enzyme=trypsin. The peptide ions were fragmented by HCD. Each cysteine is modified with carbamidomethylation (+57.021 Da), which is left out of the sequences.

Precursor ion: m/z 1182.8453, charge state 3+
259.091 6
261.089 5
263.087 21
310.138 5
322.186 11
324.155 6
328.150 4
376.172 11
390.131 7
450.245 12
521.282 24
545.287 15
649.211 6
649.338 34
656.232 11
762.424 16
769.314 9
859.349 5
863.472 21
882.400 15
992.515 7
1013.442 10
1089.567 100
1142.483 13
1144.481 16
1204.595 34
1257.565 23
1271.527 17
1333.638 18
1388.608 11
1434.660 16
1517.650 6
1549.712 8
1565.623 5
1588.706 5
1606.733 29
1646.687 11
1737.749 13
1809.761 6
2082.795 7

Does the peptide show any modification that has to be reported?
No, none.

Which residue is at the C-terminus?
R = arginine.

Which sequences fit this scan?
MMLPPECGDLLMEEYMGDTEDPETLQAQFR
Chance of being right: 99%

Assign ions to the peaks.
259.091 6 int. EE
261.089 5 int. ME
263.087 21 b2
310.138 5 int. PET-H2O
322.186 11 y2
324.155 6 int. PPE
328.150 4 int. PET
376.172 11 b3
390.131 7 int. MEE
450.245 12 y3
521.282 24 y4
545.287 15 y9++
649.211 6 none
649.338 34 y5
656.232 11 int. PPECGD
762.424 16 y6
769.314 9 none
859.349 5 b7
863.472 21 y7
882.400 15 none
992.515 7 y8
1013.442 10 none
1089.567 100 y9
1142.483 13 none
1144.481 16 b10
1204.595 34 y10
1257.565 23 b11
1271.527 17 none
1333.638 18 y11
1388.608 11 b12
1434.660 16 none
1517.650 6 b13
1549.712 8 y13
1565.623 5 none
1588.706 5 y14-H2O
1606.733 29 y14
1646.687 11 b14
1737.749 13 none
1809.761 6 b15
2082.795 7 none

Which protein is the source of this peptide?
Pyrethroid hydrolase Ces2e (Ces2e, Q8BK48), residues 379 to 408.

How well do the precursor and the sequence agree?
From the calculated m/z, 1182.8462, an error of -0.8 ppm follows.

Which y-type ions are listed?
y2, y3, y4, y5, y6, y7, y8, y9, y10, y11, y13 and y14.

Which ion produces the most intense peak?
m/z 1089.567 represents y9, namely the last 9 residues (PETLQAQFR), charge 1+.